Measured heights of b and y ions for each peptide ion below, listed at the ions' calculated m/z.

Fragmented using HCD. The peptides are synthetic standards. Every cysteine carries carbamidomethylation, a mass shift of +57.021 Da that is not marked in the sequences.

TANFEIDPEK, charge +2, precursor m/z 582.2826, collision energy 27
m/z 147.1128: 709 [y1]
m/z 173.0921: 5659 [b2]
m/z 276.1554: 229 [y2]
m/z 287.1350: 2307 [b3]
m/z 373.2082: 7045 [y3]
m/z 434.2034: 898 [b4]
m/z 439.2187: 755 [y7^2]
m/z 488.2351: 2707 [y4]
m/z 496.2402: 1160 [y8^2]
m/z 531.7587: 107 [y9^2]
m/z 563.2460: 574 [b5]
m/z 601.3192: 3960 [y5]
m/z 676.3301: 205 [b6]
m/z 730.3618: 6679 [y6]
m/z 791.3570: 414 [b7]
m/z 877.4302: 5966 [y7]
m/z 888.4098: 88 [b8]
m/z 991.4731: 9999 [y8]
m/z 1062.5103: 886 [y9]

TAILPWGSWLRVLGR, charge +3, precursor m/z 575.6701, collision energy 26
m/z 173.0921: 1095 [b2]
m/z 175.1190: 68 [y1]
m/z 286.1761: 2438 [b3]
m/z 399.2602: 398 [b4]
m/z 522.3091: 154 [y9^2]
m/z 615.3488: 296 [y10^2]
m/z 663.8751: 9999 [y11^2]
m/z 720.4172: 3183 [y12^2]
m/z 776.9592: 2342 [y13^2]
m/z 812.4777: 157 [y14^2]

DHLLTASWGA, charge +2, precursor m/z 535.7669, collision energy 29
m/z 147.0764: 9999 [y2]
m/z 253.0931: 2002 [b2]
m/z 326.1767: 345 [b6^2]
m/z 333.1557: 3198 [y3]
m/z 366.1772: 3921 [b3]
m/z 369.6927: 459 [b7^2]
m/z 420.1878: 544 [y4]
m/z 462.7323: 386 [b8^2]
m/z 479.2613: 3217 [b4]
m/z 491.2431: 823 [b9^2]
m/z 580.3090: 2551 [b5]
m/z 592.2725: 140 [y6]
m/z 651.3461: 3271 [b6]
m/z 738.3781: 7997 [b7]
m/z 924.4574: 1277 [b8]
m/z 981.4789: 543 [b9]

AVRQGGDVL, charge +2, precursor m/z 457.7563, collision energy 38
m/z 132.1019: 1714 [y1]
m/z 231.1703: 181 [y2]
m/z 256.6506: 10 [b5^2]
m/z 285.1613: 21 [b6^2]
m/z 327.2139: 615 [b3]
m/z 342.6748: 61 [b7^2]
m/z 455.2725: 138 [b4]
m/z 512.2939: 100 [b5]
m/z 569.3154: 374 [b6]
m/z 684.3423: 9999 [b7]
m/z 744.3999: 215 [y7]
m/z 783.4108: 253 [b8]
m/z 843.4683: 20 [y8]

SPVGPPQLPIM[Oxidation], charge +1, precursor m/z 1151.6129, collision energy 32
m/z 166.0532: 914 [y1]
m/z 185.0921: 431 [b2]
m/z 279.1373: 474 [y2]
m/z 284.1605: 363 [b3]
m/z 341.1819: 1012 [b4]
m/z 376.1901: 6445 [y3]
m/z 438.2347: 1803 [b5]
m/z 489.2741: 2431 [y4]
m/z 535.2875: 528 [b6]
m/z 617.3327: 163 [y5]
m/z 663.3461: 5029 [b7]
m/z 714.3855: 1047 [y6]
m/z 776.4301: 9999 [b8]
m/z 811.4382: 5117 [y7]
m/z 868.4597: 1626 [y8]
m/z 873.4828: 562 [b9]
m/z 967.5281: 87 [y9]
m/z 986.5670: 1061 [b10]
m/z 1064.5809: 218 [y10]

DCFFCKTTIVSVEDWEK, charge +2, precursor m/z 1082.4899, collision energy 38
m/z 147.1128: 2668 [y1]
m/z 276.0649: 9999 [b2]
m/z 276.1554: 685 [y2]
m/z 423.1333: 5644 [b3]
m/z 462.2347: 4401 [y3]
m/z 570.2017: 785 [b4]
m/z 577.2617: 2993 [y4]
m/z 706.3043: 2788 [y5]
m/z 892.4047: 2690 [y7]
m/z 959.3750: 1075 [b7]
m/z 991.4731: 1393 [y8]
m/z 1306.6525: 1904 [y11]
m/z 1434.7474: 889 [y12]

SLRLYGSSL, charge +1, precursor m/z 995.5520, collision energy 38
m/z 201.1234: 9999 [b2]
m/z 219.1339: 1220 [y2]
m/z 306.1660: 577 [y3]
m/z 357.2245: 7338 [b3]
m/z 470.3085: 919 [b4]
m/z 526.2507: 882 [y5]
m/z 690.3933: 1053 [b6]
m/z 777.4254: 734 [b7]
m/z 795.4359: 3271 [y7]
m/z 864.4574: 1821 [b8]

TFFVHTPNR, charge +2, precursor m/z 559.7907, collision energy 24
m/z 175.1190: 1921 [y1]
m/z 249.1234: 5278 [b2]
m/z 289.1619: 92 [y2]
m/z 312.6642: 2707 [y5^2]
m/z 362.1985: 1681 [y6^2]
m/z 386.2146: 3061 [y3]
m/z 396.1918: 5932 [b3]
m/z 435.7327: 9999 [y7^2]
m/z 487.2623: 5156 [y4]
m/z 495.2602: 1117 [b4]
m/z 509.2669: 1489 [y8^2]
m/z 624.3212: 9203 [y5]
m/z 632.3191: 1791 [b5]
m/z 723.3896: 3420 [y6]
m/z 733.3668: 1283 [b6]
m/z 870.4581: 3977 [y7]
m/z 944.4625: 186 [b8]
m/z 1017.5265: 71 [y8]

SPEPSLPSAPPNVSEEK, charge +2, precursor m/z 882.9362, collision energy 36
m/z 147.1128: 291 [y1]
m/z 185.0921: 3938 [b2]
m/z 276.1554: 474 [y2]
m/z 314.1347: 2409 [b3]
m/z 405.1980: 153 [y3]
m/z 411.1874: 474 [b4]
m/z 450.2271: 452 [y8^2]
m/z 492.2300: 1199 [y4]
m/z 498.2195: 622 [b5]
m/z 577.7880: 328 [y11^2]
m/z 591.2985: 529 [y5]
m/z 611.3035: 549 [b6]
m/z 634.3301: 66 [y12^2]
m/z 705.3414: 429 [y6]
m/z 726.3724: 81 [y14^2]
m/z 802.3941: 1719 [y7]
m/z 866.4254: 224 [b9]
m/z 899.4469: 9999 [y8]
m/z 970.4840: 1136 [y9]
m/z 1057.5160: 657 [y10]
m/z 1154.5688: 4387 [y11]
m/z 1174.5739: 46 [b12]
m/z 1267.6528: 207 [y12]
m/z 1354.6849: 134 [y13]
m/z 1451.7377: 296 [y14]

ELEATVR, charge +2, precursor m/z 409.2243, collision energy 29
m/z 175.1190: 3169 [y1]
m/z 223.6397: 114 [y4^2]
m/z 243.1339: 1020 [b2]
m/z 274.1874: 2417 [y2]
m/z 288.1610: 47 [y5^2]
m/z 344.7030: 161 [y6^2]
m/z 372.1765: 99 [b3]
m/z 375.2350: 5654 [y3]
m/z 446.2722: 9281 [y4]
m/z 575.3148: 9999 [y5]
m/z 688.3988: 397 [y6]

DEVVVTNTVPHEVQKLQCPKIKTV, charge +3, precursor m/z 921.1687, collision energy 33
m/z 110.0706: 196 [H immonium]
m/z 118.0863: 80 [y1]
m/z 219.1339: 265 [y2]
m/z 245.0768: 9999 [b2]
m/z 344.1452: 8774 [b3]
m/z 347.2289: 895 [y3]
m/z 443.2137: 2839 [b4]
m/z 460.3130: 304 [y4]
m/z 542.2820: 516 [b5]
m/z 643.3297: 168 [b6]
m/z 685.4607: 993 [y6]
m/z 845.4913: 623 [y7]
m/z 854.4824: 422 [y14^2]
m/z 903.0087: 4729 [y15^2]
m/z 952.5430: 450 [y16^2]
m/z 973.5499: 366 [y8]
m/z 1003.0668: 200 [y17^2]
m/z 1060.0883: 531 [y18^2]
m/z 1086.6340: 527 [y9]
m/z 1110.6121: 1518 [y19^2]
m/z 1160.1462: 1213 [y20^2]
m/z 1209.6805: 675 [y21^2]
m/z 1214.7289: 263 [y10]
m/z 1342.7875: 226 [y11]
m/z 1441.8560: 227 [y12]

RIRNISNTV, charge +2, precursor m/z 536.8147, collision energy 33
m/z 118.0863: 3137 [y1]
m/z 219.1339: 9560 [y2]
m/z 270.1924: 1124 [b2]
m/z 270.6719: 7812 [b4^2]
m/z 327.2139: 2861 [b5^2]
m/z 370.7299: 3369 [b6^2]
m/z 426.2935: 2370 [b3]
m/z 427.7514: 9574 [b7^2]
m/z 478.2752: 9999 [b8^2]
m/z 740.4526: 2140 [b6]
m/z 803.4370: 2193 [y7]
m/z 854.4955: 1471 [b7]
m/z 916.5211: 5292 [y8]

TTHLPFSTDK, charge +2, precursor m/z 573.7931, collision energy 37
m/z 147.1128: 1651 [y1]
m/z 203.1026: 433 [b2]
m/z 262.1397: 1407 [y2]
m/z 340.1616: 6093 [b3]
m/z 347.6740: 77 [y6^2]
m/z 363.1874: 1554 [y3]
m/z 450.2195: 2959 [y4]
m/z 453.2456: 832 [b4]
m/z 472.7455: 936 [y8^2]
m/z 523.2693: 135 [y9^2]
m/z 597.2878: 1154 [y5]
m/z 694.3406: 9999 [y6]
m/z 807.4247: 2375 [y7]
m/z 944.4836: 392 [y8]

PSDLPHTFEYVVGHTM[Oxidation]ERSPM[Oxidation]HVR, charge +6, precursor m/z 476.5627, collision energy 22
m/z 175.1190: 271 [y1]
m/z 185.0921: 382 [b2]
m/z 300.1190: 296 [b3]
m/z 324.1610: 465 [b6^2]
m/z 374.6848: 276 [b7^2]
m/z 411.2463: 297 [y3]
m/z 413.2031: 215 [b4]
m/z 448.2191: 950 [b8^2]
m/z 471.5556: 1637 [y11^3]
m/z 490.5627: 5029 [y12^3]
m/z 510.2558: 274 [b5]
m/z 512.7404: 5019 [b9^2]
m/z 523.5855: 9999 [y13^3]
m/z 556.6083: 2636 [y14^3]
m/z 558.2817: 295 [y4]
m/z 594.2720: 5615 [b10^2]
m/z 610.9628: 844 [y15^3]
m/z 638.3003: 535 [y10^2]
m/z 643.8062: 829 [b11^2]
m/z 653.9770: 407 [y16^3]
m/z 1024.4734: 351 [b9]